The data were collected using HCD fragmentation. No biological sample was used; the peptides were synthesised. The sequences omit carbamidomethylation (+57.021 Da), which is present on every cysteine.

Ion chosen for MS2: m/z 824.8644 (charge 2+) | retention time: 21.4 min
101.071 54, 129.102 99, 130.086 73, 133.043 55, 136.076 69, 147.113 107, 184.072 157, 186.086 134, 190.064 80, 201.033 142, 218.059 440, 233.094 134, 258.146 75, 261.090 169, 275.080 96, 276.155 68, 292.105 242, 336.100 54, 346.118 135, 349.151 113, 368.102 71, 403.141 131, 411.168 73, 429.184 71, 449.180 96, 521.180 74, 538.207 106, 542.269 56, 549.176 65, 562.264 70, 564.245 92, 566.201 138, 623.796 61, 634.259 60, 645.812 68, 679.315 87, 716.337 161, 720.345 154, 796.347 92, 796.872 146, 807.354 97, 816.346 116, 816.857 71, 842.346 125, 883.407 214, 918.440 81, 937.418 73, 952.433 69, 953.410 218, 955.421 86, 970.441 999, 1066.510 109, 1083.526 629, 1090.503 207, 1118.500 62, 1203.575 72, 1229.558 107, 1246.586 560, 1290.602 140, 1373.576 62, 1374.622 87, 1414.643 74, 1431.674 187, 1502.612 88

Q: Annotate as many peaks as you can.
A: 101.071 Q immonium | 129.102 y1-H2O | 130.086 y1-NH3 | 133.043 C(cam) immonium | 136.076 Y immonium | 147.113 y1 | 186.086 int(GQ) | 190.064 a2 | 218.059 b2 | 258.146 y2-H2O | 275.080 b3 | 276.155 y2 | 346.118 int(CGQ) | 349.151 int(GQY) | 403.141 b4 | 538.207 a5 | 542.269 y8 2+ | 549.176 b5-NH3 | 564.245 y4 | 566.201 b5 | 623.796 y9 2+ | 679.315 y10-NH3 2+ | 716.337 y11 2+ | 720.345 y5 | 796.347 y12 2+ | 816.346 precursor-NH3 2+ | 883.407 y6 | 952.433 y7-H2O | 953.410 y7-NH3 | 970.441 y7 | 1083.526 y8 | 1229.558 y9-NH3 | 1246.586 y9 | 1373.576 b11 | 1414.643 y11-NH3 | 1431.674 y11 | 1502.612 b12

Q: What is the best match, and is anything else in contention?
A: {"GCGQYISYRCQEK": "99%"}

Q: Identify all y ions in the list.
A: y1, y2, y4, y5, y6, y7, y8, y9, y11 and y12.

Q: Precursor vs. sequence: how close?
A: Calc. m/z 824.8640, error +0.5 ppm.